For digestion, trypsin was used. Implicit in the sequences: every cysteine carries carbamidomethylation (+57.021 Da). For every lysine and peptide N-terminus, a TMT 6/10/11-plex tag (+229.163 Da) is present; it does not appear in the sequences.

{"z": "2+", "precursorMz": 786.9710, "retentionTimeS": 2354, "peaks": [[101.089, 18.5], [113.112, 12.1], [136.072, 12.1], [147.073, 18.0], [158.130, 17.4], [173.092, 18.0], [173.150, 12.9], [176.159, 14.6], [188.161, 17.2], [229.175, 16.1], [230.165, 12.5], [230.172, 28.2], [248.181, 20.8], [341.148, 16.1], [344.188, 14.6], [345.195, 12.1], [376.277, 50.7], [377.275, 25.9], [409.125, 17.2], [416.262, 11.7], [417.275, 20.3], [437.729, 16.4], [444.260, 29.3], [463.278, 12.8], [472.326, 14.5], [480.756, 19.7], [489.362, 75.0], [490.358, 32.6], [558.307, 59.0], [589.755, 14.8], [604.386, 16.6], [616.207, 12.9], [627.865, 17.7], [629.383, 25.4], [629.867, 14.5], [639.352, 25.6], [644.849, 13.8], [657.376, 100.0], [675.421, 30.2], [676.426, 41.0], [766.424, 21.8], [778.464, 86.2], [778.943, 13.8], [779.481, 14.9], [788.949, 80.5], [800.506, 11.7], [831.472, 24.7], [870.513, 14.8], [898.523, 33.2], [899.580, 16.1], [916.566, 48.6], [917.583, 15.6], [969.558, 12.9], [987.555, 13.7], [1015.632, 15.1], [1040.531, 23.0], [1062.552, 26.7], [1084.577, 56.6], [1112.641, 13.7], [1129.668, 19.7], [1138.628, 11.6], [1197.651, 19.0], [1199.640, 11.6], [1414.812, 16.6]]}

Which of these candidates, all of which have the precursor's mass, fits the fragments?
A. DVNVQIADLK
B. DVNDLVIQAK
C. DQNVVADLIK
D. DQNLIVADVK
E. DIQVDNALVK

DVNVQIADLK, option A. Matched b and y ions by option: 15 for A, 7 for B, 5 for C, 3 for D and 3 for E.

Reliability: very strong
Fragment assignments:
345.195,b1
376.277,y1
444.260,b2
472.326,y2-NH3
489.362,y2
558.307,b3
604.386,y3
629.383,a4
657.376,b4
675.421,y4
778.464,parent-NH3²⁺
898.523,b6
916.566,y6
969.558,b7
1015.632,y7
1084.577,b8
1112.641,y8-NH3
1129.668,y8
1197.651,b9